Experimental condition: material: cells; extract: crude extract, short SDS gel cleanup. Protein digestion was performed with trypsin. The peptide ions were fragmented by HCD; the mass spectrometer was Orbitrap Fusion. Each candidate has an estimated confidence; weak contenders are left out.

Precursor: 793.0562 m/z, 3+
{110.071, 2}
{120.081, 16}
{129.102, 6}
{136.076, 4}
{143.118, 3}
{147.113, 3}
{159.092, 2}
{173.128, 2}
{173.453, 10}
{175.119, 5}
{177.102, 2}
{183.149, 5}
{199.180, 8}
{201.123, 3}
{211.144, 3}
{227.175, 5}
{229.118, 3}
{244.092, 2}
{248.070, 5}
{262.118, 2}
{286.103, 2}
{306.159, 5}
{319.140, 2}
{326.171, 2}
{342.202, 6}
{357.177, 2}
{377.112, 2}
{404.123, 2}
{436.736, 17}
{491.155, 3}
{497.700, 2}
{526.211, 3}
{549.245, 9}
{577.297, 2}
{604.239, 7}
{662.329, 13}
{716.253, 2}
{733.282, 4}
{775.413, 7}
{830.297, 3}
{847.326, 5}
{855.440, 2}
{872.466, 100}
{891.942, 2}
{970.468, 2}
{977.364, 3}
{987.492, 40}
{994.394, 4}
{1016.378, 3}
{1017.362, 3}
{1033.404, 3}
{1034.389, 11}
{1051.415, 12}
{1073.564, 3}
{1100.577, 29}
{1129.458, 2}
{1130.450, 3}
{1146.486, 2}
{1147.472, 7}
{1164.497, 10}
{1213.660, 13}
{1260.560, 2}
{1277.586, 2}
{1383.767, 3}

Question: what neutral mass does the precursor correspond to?
2376.147 Da, where the mass equals 3 times (m/z − 1.00728).

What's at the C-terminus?
Arginine, i.e. R.

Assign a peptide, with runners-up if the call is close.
{"SC[Carbamidomethyl]ENLENFGIIIDPLLNEMR": "99%"}

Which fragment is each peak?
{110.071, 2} [unassigned]
{120.081, 16} [immonium F]
{129.102, 6} [unassigned]
{136.076, 4} [unassigned]
{143.118, 3} [unassigned]
{147.113, 3} [unassigned]
{159.092, 2} [unassigned]
{173.128, 2} [unassigned]
{173.453, 10} [unassigned]
{175.119, 5} [y1]
{177.102, 2} [unassigned]
{183.149, 5} [internal-PL-CO]
{199.180, 8} [internal-II-CO]
{201.123, 3} [internal-ID-CO]
{211.144, 3} [internal-PL]
{227.175, 5} [internal-II]
{229.118, 3} [internal-ID]
{244.092, 2} [internal-EN]
{248.070, 5} [b2]
{262.118, 2} [internal-NF]
{286.103, 2} [unassigned]
{306.159, 5} [y2]
{319.140, 2} [internal-NFG]
{326.171, 2} [internal-IDP]
{342.202, 6} [internal-IID]
{357.177, 2} [internal-ENL]
{377.112, 2} [b3]
{404.123, 2} [internal-C[Carbamidomethyl]EN]
{436.736, 17} [y7^2]
{491.155, 3} [b4]
{497.700, 2} [unassigned]
{526.211, 3} [unassigned]
{549.245, 9} [y4]
{577.297, 2} [unassigned]
{604.239, 7} [b5]
{662.329, 13} [y5]
{716.253, 2} [b6-NH3]
{733.282, 4} [b6]
{775.413, 7} [y6]
{830.297, 3} [b7-NH3]
{847.326, 5} [b7]
{855.440, 2} [y7-NH3]
{872.466, 100} [y7]
{891.942, 2} [unassigned]
{970.468, 2} [y8-NH3]
{977.364, 3} [b8-NH3]
{987.492, 40} [y8]
{994.394, 4} [b8]
{1016.378, 3} [unassigned]
{1017.362, 3} [unassigned]
{1033.404, 3} [b9-H2O]
{1034.389, 11} [b9-NH3]
{1051.415, 12} [b9]
{1073.564, 3} [unassigned]
{1100.577, 29} [y9]
{1129.458, 2} [unassigned]
{1130.450, 3} [unassigned]
{1146.486, 2} [b10-H2O]
{1147.472, 7} [b10-NH3]
{1164.497, 10} [b10]
{1213.660, 13} [y10]
{1260.560, 2} [b11-NH3]
{1277.586, 2} [b11]
{1383.767, 3} [y12]